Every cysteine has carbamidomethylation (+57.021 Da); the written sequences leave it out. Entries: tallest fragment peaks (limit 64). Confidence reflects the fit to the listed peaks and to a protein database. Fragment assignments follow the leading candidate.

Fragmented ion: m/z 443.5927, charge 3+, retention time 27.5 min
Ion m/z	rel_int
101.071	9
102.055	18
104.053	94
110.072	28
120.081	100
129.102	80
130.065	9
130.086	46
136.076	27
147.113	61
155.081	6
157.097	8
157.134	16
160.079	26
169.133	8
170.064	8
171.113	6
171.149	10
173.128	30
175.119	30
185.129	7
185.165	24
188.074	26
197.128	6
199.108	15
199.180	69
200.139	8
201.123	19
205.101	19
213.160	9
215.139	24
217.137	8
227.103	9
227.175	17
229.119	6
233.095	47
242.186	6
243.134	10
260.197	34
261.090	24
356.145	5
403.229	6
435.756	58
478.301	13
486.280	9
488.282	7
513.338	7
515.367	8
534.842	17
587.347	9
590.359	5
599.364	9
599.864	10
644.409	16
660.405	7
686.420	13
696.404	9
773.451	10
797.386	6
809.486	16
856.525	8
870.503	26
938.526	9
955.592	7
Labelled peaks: 104.05 imm. M, 199.18 a2+, 435.76 y7++, 175.12 y1+, 870.50 y7+, 102.06 imm. E, 227.18 b2+, 644.41 y5+, 773.45 y6+, 486.28 y8++, 515.37 y4+, 200.14 y3-NH3++, 356.15 internal-PEE
Top hit: LIMTPEEVIKR
Est. probability: 99%
Elemental formula: C59H105N15O17S | Monoisotopic mass: 1327.7534 Da | Explained intensity: 28% | Cleavages seen: 7 of 10 | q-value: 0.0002 | Protein: Glutamate decarboxylase (gadB, B6EJL8) | Neutral mass: 1327.756 Da

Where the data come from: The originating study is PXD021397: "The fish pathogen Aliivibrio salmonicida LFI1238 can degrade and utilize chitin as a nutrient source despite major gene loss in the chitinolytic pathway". The sample derives from Aliivibrio salmonicida LFI1238. Cultures in minimal medium with 1% beta-chitin harvested at mid-exponential phase; supernatant, pellet and chitin-bound fractions; BugBuster lysis, TCA precipitation, short SDS-gel cleanup, in-gel trypsin digestion, C18 ZipTip; label-free LC-MS/MS on Q Exactive. enzyme=trypsin. Instrument: Q Exactive (fragmentation by HCD).